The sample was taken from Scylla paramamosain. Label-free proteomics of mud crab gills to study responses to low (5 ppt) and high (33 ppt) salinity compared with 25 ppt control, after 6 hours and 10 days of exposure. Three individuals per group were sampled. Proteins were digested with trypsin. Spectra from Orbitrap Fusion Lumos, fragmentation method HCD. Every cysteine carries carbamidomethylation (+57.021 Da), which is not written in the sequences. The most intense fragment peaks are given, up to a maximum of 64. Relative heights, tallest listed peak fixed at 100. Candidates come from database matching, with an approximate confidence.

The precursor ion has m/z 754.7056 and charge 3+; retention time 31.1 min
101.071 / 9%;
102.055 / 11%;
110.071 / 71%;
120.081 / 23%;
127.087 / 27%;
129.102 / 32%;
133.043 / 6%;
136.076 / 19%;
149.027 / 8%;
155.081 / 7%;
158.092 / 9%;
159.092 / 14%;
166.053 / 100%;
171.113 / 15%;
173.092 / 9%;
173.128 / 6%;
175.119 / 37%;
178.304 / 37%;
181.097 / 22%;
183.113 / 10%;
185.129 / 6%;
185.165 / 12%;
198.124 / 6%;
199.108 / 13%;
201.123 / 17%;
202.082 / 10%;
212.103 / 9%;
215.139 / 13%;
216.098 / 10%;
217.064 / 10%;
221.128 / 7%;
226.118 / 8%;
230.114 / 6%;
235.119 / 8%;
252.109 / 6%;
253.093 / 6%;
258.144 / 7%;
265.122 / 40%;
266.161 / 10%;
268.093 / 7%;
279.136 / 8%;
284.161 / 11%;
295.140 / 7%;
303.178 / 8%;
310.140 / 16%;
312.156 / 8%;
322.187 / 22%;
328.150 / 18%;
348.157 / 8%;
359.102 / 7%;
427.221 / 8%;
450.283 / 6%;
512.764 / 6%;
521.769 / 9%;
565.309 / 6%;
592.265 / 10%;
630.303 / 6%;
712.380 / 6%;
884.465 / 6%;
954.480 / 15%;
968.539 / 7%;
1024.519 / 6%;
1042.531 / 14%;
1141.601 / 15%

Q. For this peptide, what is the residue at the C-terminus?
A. M (methionine).

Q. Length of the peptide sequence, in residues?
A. 21 amino acid residues.

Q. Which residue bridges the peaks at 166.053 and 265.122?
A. A difference of 99.069 is observed; it matches valine (V), residue mass 99.068.

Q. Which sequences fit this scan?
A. LAHKDFTATGVITNSNPTEVM(+15.99) - 99%

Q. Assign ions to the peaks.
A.
- 102.055: immonium E
- 110.071: immonium H
- 120.081: immonium F
- 166.053: y1
- 185.129: b2
- 201.123: y2-CH4SO
- 212.103: internal-ATG-H2O
- 230.114: internal-ATG
- 258.144: internal-TGV
- 265.122: y2
- 310.140: internal-PTE-H2O
- 322.187: b3
- 328.150: internal-PTE
- 427.221: internal-PTEV
- 450.283: b4
- 512.764: b10-H2O++
- 521.769: b10++
- 565.309: b5
- 592.265: y5
- 712.380: b6
- 884.465: b8
- 1024.519: b10-H2O
- 1042.531: b10
- 1141.601: b11